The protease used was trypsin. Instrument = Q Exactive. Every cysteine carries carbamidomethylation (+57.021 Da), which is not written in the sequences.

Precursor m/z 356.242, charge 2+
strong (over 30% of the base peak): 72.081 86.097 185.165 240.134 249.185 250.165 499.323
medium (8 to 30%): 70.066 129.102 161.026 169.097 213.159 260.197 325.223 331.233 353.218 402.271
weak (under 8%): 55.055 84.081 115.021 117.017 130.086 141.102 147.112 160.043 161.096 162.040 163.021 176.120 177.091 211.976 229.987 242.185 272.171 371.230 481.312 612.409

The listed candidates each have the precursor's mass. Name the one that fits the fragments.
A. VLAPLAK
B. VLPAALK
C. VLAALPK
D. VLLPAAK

B: VLPAALK.

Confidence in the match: secure
Assignments: 185.165 (a2); 86.097 (Imm-L/I); 499.323 (y5); 72.081 (Imm-V); 250.165 (y5 2+); 240.134 (internal PAA); 213.159 (b2); 353.218 (internal LPAA); 70.066 (Imm-P); 331.233 (y3); 169.097 (internal PA); 402.271 (y4); 129.102 (y1-H2O); 260.197 (y2); 147.112 (y1); 84.081 (Imm-K-NH3); 141.102 (internal PA-CO); 130.086 (y1-NH3); 242.185 (y2-H2O); 612.409 (y6)